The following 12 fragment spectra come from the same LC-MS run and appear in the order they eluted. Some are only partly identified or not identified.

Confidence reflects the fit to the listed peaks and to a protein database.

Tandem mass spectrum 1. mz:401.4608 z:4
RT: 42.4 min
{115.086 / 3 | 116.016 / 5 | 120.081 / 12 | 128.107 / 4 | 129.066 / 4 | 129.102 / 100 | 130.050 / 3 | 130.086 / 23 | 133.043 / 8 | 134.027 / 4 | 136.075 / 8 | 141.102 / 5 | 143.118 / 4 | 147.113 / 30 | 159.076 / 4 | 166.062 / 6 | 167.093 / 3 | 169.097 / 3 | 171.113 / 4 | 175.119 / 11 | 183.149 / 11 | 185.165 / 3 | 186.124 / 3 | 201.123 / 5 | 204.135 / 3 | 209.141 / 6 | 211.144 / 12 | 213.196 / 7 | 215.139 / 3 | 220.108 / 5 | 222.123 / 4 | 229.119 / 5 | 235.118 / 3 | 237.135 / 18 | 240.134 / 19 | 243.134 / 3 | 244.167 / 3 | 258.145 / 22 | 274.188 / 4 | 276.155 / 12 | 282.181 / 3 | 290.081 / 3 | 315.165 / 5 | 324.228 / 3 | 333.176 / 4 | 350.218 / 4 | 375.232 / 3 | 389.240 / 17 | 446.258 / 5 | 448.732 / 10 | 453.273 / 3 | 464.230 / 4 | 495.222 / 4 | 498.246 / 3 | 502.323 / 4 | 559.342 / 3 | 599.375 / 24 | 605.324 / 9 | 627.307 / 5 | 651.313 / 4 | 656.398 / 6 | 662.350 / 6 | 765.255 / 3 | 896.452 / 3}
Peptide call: LVHVEEPH[Carbamidomethyl]TETVR - 0.30 / LVHVEEPHTE[Carbamidomethyl]TVR - 0.05 / something else - 0.65
Positional isomers that this scan does not fully resolve.
What each peak is under the best match:
m/z 175.119: y(1)+
m/z 185.165: a(2)+
m/z 274.188: y(2)+
m/z 350.218: b(3)+
m/z 375.232: y(3)+
m/z 448.732: y(7)++
m/z 464.230: y(11)+++
m/z 605.324: y(5)+
m/z 627.307: y(10)++
m/z 896.452: y(7)+

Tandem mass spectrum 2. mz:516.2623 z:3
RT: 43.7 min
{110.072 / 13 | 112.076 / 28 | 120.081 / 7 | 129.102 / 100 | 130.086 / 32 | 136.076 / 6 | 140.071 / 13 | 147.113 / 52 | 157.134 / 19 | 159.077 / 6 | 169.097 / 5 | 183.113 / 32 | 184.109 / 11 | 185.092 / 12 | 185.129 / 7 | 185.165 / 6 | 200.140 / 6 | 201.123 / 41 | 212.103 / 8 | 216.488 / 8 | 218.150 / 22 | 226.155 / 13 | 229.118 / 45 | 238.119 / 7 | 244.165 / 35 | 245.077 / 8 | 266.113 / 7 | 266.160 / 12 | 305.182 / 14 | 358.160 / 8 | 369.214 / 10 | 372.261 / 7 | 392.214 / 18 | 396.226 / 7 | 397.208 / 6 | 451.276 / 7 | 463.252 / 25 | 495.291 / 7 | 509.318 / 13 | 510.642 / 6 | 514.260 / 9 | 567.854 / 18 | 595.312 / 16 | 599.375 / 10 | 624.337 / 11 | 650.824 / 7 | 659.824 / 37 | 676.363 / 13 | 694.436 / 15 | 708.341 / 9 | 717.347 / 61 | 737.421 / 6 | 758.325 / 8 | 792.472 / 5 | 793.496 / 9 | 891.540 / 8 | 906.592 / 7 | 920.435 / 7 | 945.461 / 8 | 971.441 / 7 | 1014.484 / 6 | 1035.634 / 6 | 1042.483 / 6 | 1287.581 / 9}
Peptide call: LDELRDEGK[Formyl]ASSAK - 0.85 / something else - 0.15
Chemical formula: C63H107N19O26; Precursor error: +1.0 ppm; Protein's organism: Homo sapiens
What each peak is:
m/z 129.102: y(1)-H2O+
m/z 130.086: y(1)-NH3+
m/z 147.113: y(1)+
m/z 159.077: int(AS)
m/z 200.140: y(2)-H2O+
m/z 201.123: a(2)+
m/z 218.150: y(2)+
m/z 229.118: b(2)+
m/z 245.077: int(DE)
m/z 305.182: y(3)+
m/z 358.160: b(3)+
m/z 392.214: y(4)+
m/z 397.208: y(11)+++
m/z 463.252: y(5)+
m/z 514.260: int(DELR)
m/z 595.312: y(11)++
m/z 650.824: y(12)-H2O++
m/z 676.363: y(7)+
m/z 708.341: y(13)-H2O++
m/z 717.347: y(13)++
m/z 920.435: y(9)+

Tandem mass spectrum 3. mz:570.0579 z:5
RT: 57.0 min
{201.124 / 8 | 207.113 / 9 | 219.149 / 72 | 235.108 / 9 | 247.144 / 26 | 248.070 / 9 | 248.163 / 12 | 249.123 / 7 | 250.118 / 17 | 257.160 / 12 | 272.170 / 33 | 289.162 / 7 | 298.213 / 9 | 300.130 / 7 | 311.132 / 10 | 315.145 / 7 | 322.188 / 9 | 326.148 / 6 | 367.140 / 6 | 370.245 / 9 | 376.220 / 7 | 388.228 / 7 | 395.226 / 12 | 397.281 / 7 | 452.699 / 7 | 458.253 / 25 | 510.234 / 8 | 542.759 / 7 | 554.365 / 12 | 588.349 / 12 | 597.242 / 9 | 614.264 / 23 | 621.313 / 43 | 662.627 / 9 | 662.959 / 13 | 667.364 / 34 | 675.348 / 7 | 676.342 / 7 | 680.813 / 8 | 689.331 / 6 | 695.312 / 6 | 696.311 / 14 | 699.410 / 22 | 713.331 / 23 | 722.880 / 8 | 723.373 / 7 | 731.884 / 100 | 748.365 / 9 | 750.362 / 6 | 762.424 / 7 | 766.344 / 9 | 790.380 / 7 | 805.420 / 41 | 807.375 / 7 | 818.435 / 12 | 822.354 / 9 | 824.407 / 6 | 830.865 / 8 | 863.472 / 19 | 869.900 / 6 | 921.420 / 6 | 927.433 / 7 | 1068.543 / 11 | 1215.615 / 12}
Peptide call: WQEGNVFSC[Carbamidomethyl]S[Formyl]VM[Oxidation]HEALHNHYTQK - 0.35 / something else - 0.65
What each peak is:
m/z 257.160: y(2)-H2O+
m/z 315.145: b(2)+
m/z 376.220: y(3)+
m/z 597.242: b(5)-H2O+
m/z 662.627: y(16)+++
m/z 662.959: y(16)+++ 13C
m/z 676.342: y(5)+
m/z 680.813: y(11)-NH3++
m/z 689.331: y(11)++
m/z 696.311: b(6)-H2O+
m/z 790.380: y(6)+
m/z 869.900: y(14)++
m/z 927.433: y(7)+

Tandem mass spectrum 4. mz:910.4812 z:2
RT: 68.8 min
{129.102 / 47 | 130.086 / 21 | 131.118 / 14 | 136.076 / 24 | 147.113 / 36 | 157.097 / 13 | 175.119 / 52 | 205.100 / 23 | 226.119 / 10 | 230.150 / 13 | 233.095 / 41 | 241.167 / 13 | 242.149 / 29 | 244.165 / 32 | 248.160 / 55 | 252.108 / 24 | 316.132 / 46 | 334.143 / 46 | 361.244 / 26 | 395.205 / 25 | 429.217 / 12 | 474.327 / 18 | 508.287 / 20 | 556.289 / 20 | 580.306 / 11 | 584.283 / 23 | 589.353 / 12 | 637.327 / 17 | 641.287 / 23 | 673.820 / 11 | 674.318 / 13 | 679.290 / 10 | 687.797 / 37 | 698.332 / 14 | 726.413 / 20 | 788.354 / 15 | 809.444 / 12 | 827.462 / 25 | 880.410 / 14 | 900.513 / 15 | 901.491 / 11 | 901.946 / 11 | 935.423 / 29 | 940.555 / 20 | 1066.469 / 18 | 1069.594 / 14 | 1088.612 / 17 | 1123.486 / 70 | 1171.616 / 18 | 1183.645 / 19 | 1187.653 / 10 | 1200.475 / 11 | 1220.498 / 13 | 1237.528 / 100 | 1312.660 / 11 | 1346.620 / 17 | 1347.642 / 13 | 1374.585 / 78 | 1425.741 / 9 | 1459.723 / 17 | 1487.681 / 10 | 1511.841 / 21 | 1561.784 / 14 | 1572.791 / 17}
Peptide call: LQH[Oxidation]LENELTHDIITK - 0.90
Chemical formula: C79H130N22O27; Precursor error: +0.1 ppm; Protein's organism: Homo sapiens
What each peak is:
m/z 129.102: y(1)-H2O+
m/z 130.086: y(1)-NH3+
m/z 147.113: y(1)+
m/z 230.150: y(2)-H2O+
m/z 242.149: b(2)+
m/z 248.160: y(2)+
m/z 361.244: y(3)+
m/z 395.205: b(3)+
m/z 474.327: y(4)+
m/z 508.287: b(4)+
m/z 589.353: y(5)+
m/z 637.327: b(5)+
m/z 673.820: b(11)++
m/z 674.318: b(11)++ 13C
m/z 726.413: y(6)+
m/z 809.444: y(7)-H2O+
m/z 827.462: y(7)+
m/z 880.410: b(7)+
m/z 901.491: precursor-H2O++
m/z 940.555: y(8)+
m/z 1069.594: y(9)+
m/z 1183.645: y(10)+
m/z 1312.660: y(11)+
m/z 1346.620: b(11)+
m/z 1425.741: y(12)+
m/z 1459.723: b(12)+
m/z 1561.784: y(13)-NH3+
m/z 1572.791: b(13)+

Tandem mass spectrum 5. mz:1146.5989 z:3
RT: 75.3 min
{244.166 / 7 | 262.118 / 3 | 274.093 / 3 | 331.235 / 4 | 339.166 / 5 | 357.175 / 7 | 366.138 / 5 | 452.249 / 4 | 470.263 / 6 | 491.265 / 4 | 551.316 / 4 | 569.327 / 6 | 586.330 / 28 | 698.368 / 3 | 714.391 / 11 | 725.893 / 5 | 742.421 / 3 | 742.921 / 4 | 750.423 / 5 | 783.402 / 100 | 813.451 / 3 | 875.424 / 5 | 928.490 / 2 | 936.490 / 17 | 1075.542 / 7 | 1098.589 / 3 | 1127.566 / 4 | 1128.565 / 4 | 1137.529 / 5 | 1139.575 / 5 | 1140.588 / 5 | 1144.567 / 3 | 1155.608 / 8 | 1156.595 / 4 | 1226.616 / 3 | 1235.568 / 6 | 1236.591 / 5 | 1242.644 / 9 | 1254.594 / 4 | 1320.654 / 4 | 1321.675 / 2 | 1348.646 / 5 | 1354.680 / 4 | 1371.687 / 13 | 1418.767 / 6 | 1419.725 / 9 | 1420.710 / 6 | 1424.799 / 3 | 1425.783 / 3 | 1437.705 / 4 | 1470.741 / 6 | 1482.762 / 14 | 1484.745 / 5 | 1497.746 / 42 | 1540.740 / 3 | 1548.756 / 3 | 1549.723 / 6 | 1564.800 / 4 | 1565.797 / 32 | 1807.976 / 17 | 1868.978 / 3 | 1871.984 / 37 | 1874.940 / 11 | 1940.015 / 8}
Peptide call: not identified

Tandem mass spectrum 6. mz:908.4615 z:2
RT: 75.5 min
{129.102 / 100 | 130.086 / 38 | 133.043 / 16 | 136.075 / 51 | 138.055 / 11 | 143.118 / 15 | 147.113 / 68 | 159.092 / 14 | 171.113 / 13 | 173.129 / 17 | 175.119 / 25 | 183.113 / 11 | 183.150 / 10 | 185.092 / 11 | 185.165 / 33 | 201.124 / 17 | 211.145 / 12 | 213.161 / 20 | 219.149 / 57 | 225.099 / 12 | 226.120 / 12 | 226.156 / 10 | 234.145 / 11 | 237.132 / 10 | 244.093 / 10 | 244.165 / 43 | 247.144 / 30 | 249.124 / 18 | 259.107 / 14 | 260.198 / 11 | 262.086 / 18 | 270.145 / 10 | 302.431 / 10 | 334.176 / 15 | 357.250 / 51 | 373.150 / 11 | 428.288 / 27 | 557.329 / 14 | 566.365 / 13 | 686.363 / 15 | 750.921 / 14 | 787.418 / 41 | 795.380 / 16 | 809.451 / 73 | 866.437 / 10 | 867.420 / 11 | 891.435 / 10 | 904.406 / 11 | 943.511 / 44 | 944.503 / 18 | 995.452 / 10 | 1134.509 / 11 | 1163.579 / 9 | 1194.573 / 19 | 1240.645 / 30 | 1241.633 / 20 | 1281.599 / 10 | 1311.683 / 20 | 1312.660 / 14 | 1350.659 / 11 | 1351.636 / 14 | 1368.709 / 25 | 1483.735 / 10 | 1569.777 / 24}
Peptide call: VFSNGAD[Dehydrated]LSGVTEEAPLK - 0.70 / VFSNGADLS[Dehydrated]GVTEEAPLK - 0.15
Positional isomers that this scan does not fully resolve.
Protein's organism: Homo sapiens
What each peak is under the best match:
m/z 129.102: y(1)-H2O+
m/z 130.086: y(1)-NH3+
m/z 147.113: y(1)+
m/z 219.149: a(2)+
m/z 247.144: b(2)+
m/z 260.198: y(2)+
m/z 334.176: b(3)+
m/z 357.250: y(3)+
m/z 428.288: y(4)+
m/z 557.329: y(5)+
m/z 787.418: y(7)+
m/z 943.511: y(9)+
m/z 1240.645: y(12)+
m/z 1311.683: y(13)+
m/z 1368.709: y(14)+
m/z 1569.777: y(16)+

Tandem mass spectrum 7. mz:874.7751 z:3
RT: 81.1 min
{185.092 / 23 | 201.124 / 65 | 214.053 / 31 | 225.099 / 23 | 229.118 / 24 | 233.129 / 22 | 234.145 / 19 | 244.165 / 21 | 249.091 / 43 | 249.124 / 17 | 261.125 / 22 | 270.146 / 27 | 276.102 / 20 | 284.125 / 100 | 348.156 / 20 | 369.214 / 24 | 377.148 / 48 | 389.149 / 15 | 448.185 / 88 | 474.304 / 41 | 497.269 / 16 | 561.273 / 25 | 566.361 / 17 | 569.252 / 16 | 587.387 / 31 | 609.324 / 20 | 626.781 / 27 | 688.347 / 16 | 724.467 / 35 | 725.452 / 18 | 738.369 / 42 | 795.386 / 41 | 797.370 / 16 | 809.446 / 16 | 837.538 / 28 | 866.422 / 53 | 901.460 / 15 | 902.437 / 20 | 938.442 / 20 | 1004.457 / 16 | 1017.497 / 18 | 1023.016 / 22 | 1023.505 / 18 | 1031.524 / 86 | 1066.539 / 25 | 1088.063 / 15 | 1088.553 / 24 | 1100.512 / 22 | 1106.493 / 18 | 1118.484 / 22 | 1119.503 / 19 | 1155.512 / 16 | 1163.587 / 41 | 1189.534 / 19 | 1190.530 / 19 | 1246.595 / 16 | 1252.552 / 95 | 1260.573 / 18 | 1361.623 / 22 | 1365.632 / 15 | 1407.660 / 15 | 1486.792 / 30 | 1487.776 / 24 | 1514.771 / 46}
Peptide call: TM[Oxidation]QALPYSTVGNS[Formyl]NNYLHLSVLR - 0.30 / something else - 0.70
What each peak is:
m/z 185.092: b(2)-CH4SO+
m/z 249.091: b(2)+
m/z 348.156: int(PYS)
m/z 377.148: b(3)+
m/z 448.185: b(4)+
m/z 474.304: y(4)+
m/z 497.269: b(5)-CH4SO+
m/z 561.273: b(5)+
m/z 587.387: y(5)+
m/z 837.538: y(7)+
m/z 901.460: y(16)++
m/z 1023.016: y(18)-NH3++
m/z 1031.524: y(18)++
m/z 1088.063: y(19)++
m/z 1514.771: y(13)+

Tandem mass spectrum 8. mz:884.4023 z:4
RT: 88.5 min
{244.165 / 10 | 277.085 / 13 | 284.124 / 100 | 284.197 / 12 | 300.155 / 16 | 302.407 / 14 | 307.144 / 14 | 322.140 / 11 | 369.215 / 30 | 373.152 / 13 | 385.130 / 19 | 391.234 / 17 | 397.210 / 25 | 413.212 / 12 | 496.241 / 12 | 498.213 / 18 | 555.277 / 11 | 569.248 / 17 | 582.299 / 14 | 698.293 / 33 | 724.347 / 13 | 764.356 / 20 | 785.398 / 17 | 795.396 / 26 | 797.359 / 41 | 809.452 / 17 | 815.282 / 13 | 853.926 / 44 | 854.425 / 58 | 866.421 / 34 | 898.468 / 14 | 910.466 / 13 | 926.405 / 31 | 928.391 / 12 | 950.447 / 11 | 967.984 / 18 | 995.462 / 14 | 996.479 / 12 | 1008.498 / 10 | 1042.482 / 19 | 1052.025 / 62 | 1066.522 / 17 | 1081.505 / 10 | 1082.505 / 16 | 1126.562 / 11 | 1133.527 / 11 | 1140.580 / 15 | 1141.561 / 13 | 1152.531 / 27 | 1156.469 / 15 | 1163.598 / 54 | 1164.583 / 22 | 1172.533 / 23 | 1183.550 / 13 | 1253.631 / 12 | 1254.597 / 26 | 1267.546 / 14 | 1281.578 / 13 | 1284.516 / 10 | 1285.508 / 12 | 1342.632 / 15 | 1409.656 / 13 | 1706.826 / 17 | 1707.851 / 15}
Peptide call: SHC[Carbamidomethyl]IAEVENDEM[Oxidation]PADLPSLAADFVESK[Acetyl]DVC[Carbamidomethyl]K - 0.25 / something else - 0.75
What each peak is:
m/z 284.124: int(PAD)
m/z 300.155: int(AEV)
m/z 307.144: y(2)+
m/z 369.215: int(PSLA)
m/z 385.130: b(3)+
m/z 397.210: int(PADL)
m/z 498.213: b(4)+
m/z 555.277: int(PSLAAD)
m/z 569.248: b(5)+
m/z 698.293: b(6)+
m/z 797.359: b(7)+
m/z 854.425: y(15)++
m/z 926.405: b(8)+
m/z 1284.516: b(11)+

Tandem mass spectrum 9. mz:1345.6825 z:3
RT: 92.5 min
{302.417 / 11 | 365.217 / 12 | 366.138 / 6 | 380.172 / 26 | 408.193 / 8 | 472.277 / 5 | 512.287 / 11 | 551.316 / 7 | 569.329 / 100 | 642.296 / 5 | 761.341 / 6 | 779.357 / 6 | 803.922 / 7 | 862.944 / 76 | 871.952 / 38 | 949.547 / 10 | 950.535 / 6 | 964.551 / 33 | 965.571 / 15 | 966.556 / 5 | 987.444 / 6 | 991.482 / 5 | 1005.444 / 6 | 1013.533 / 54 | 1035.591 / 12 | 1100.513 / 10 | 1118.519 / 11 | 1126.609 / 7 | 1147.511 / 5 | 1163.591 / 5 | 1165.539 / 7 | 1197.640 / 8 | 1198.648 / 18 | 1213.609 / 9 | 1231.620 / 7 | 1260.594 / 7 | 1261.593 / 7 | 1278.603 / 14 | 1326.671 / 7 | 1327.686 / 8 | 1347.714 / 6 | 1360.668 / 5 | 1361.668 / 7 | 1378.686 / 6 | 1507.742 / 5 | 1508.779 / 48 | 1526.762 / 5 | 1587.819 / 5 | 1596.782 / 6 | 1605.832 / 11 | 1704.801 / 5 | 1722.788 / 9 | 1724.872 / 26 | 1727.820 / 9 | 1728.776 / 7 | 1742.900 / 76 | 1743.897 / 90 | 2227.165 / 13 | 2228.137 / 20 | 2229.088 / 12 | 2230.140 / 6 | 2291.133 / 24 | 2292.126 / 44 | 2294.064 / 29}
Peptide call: AVIRWMHSFNFVLSANLHGGAVVANYPYDKSFEHR with an M+2 precursor - 0.55 / something else - 0.45
What each peak is:
m/z 871.952: b(15)-NH3++
m/z 1526.762: y(27)++
m/z 1724.872: y(14)+
m/z 1742.900: b(15)-NH3+
m/z 1743.897: b(15)-NH3+ 13C
m/z 2291.133: b(21)-H2O+
m/z 2292.126: b(21)-NH3+

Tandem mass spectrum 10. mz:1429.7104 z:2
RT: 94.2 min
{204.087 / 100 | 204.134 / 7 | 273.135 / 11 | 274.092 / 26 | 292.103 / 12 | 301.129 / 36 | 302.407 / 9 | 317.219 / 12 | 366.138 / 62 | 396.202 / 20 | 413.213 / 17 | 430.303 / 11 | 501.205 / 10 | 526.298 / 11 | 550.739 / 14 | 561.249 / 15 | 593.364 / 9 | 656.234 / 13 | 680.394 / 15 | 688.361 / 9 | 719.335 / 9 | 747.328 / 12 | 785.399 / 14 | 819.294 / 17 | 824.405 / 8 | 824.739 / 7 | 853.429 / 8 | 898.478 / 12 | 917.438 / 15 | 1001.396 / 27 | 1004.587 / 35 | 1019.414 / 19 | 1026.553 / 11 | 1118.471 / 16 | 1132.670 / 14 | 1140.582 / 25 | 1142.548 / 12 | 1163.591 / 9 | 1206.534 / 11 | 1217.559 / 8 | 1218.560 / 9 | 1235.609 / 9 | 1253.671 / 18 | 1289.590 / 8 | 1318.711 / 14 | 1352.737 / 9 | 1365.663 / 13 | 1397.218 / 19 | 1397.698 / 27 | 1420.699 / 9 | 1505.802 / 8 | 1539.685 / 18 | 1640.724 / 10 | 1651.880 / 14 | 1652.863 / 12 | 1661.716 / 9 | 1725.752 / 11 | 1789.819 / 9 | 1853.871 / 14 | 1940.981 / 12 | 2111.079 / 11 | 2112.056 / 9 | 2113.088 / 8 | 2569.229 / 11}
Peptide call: HYLM[Oxidation]WGLSSDFWGEKPNLSYIIGK with an M+1 precursor - 0.98
Chemical formula: C135H193N31O36S; Protein's organism: Homo sapiens
What each peak is:
m/z 204.134: y(2)+
m/z 273.135: a(2)+
m/z 301.129: b(2)+
m/z 317.219: y(3)+
m/z 396.202: b(3)-H2O+
m/z 430.303: y(4)+
m/z 561.249: b(4)+
m/z 593.364: y(5)+
m/z 680.394: y(6)+
m/z 719.335: a(5)+
m/z 747.328: b(5)+
m/z 917.438: b(7)+
m/z 1004.587: y(9)+
m/z 1132.670: y(10)+
m/z 1140.582: y(20)-NH3++
m/z 1206.534: b(10)+
m/z 1289.590: b(11)-CH4SO+
m/z 1420.699: precursor-NH3++
m/z 1539.685: b(12)+
m/z 1651.880: y(14)+
m/z 1725.752: b(14)+
m/z 1940.981: y(17)+
m/z 2111.079: y(19)+

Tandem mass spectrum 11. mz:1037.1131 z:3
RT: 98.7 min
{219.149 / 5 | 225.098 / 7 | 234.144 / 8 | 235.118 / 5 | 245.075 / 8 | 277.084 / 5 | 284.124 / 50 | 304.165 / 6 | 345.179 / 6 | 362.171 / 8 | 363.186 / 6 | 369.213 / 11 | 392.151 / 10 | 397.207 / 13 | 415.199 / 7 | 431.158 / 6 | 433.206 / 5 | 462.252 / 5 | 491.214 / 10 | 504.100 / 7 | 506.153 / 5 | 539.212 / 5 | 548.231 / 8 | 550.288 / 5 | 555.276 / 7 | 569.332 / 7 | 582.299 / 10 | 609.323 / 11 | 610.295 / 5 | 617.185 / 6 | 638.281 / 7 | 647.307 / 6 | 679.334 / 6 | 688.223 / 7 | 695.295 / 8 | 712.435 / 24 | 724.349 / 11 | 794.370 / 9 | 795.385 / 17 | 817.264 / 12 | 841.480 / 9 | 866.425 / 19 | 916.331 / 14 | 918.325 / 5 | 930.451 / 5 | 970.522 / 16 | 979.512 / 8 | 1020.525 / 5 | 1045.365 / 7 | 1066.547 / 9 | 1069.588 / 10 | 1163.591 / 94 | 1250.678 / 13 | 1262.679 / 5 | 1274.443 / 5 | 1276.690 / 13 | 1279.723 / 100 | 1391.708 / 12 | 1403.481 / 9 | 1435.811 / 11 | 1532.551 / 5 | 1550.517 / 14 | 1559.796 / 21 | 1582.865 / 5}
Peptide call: DFDFLDVELEDGEGESM[Oxidation]DN[Deamidated]FNWGVRR with an M+1 precursor - 0.15 / DFDFLDVELEDGEGESM[Oxidation]DNFN[Deamidated]WGVRR with an M+1 precursor - 0.10 / DFDFLDVELEDGEGESM[Oxidation]DNFNWGVRR with an M+2 precursor - 0.05 / something else - 0.70
Either deamidation, or the instrument picked a heavier isotope.
What each peak is under the best match:
m/z 638.281: b(5)+

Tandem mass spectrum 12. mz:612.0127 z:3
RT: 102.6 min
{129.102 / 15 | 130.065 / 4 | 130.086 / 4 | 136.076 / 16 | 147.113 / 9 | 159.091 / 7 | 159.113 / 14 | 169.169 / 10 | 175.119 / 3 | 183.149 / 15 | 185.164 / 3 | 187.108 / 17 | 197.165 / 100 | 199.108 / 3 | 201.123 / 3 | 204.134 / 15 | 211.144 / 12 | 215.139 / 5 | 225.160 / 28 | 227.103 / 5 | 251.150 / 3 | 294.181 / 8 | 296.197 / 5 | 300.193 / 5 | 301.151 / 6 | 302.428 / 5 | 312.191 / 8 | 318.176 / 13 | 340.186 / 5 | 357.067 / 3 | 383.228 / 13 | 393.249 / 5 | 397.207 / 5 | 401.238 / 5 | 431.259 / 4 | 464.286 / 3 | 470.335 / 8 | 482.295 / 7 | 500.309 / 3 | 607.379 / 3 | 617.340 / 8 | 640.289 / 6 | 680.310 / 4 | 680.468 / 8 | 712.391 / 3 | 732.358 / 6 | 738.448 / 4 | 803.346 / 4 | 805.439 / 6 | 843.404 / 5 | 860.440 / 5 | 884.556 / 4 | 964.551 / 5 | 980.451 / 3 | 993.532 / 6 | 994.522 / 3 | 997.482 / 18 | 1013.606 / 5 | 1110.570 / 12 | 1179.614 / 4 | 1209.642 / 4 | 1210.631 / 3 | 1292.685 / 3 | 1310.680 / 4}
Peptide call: [Delta:H(2)C(2)]-VVSVLTVLHQDWLNGK - 0.85 / something else - 0.15
Precursor error: +0.8 ppm
What each peak is:
m/z 129.102: y(1)-H2O+
m/z 130.086: y(1)-NH3+
m/z 147.113: y(1)+
m/z 159.091: imm(W)
m/z 187.108: y(2)-NH3+
m/z 197.165: a(2)+
m/z 201.123: int(TV)
m/z 204.134: y(2)+
m/z 215.139: int(LT)
m/z 225.160: b(2)+
m/z 251.150: int(LH)
m/z 294.181: b(3)-H2O+
m/z 300.193: int(SVL)
m/z 301.151: y(3)-NH3+
m/z 312.191: b(3)+
m/z 318.176: y(3)+
m/z 393.249: b(4)-H2O+
m/z 401.238: int(SVLT)
m/z 431.259: y(4)+
m/z 607.379: b(6)-H2O+
m/z 617.340: y(5)+
m/z 712.391: y(12)++
m/z 732.358: y(6)+
m/z 805.439: y(14)++
m/z 843.404: y(7)-NH3+
m/z 980.451: y(8)-NH3+
m/z 997.482: y(8)+
m/z 1110.570: y(9)+
m/z 1209.642: y(10)+
m/z 1292.685: y(11)-H2O+
m/z 1310.680: y(11)+

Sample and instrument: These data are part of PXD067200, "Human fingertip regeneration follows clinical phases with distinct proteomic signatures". Sample origin: Homo sapiens. Sample details: material: wound fluid; clinical group: fingertip amputation wound; treatment: silicone finger cap. Digestion was done with trypsin. Source instrument: Q Exactive HF.